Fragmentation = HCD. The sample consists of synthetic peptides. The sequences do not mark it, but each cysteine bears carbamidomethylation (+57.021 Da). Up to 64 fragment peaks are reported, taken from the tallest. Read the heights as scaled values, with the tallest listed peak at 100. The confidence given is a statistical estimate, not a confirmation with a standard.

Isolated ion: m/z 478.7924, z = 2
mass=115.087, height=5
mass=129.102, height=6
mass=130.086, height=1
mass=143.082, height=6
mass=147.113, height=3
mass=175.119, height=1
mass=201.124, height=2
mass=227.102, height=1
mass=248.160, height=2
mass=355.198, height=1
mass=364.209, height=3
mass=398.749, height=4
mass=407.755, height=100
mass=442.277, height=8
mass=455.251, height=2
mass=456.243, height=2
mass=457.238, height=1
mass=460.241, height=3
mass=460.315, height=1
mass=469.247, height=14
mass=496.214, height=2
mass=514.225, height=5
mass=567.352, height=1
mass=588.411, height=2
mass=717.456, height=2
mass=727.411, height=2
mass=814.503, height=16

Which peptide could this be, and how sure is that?
1) AAPEKIVTK (0.99)

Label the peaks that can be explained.
a2 = 115.087, y1-H2O = 129.102, y1-NH3 = 130.086, b2 = 143.082, y1 = 147.113, int VT = 201.124, int PE = 227.102, y2 = 248.160, int PEK = 355.198, y7-H2O 2+ = 398.749, y7 2+ = 407.755, y4 = 460.315, int PEKIV = 567.352, y5 = 588.411, y6 = 717.456, y7 = 814.503

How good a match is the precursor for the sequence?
0.0 ppm, based on a calculated m/z of 478.7924.

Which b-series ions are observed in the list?
b2.

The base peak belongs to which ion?
m/z 407.755: y7 2+, the last 7 residues (PEKIVTK), charge 2+.

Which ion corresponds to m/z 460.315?
The peak at m/z 460.315 belongs to y4, i.e. the last 4 residues (IVTK), charge 1+.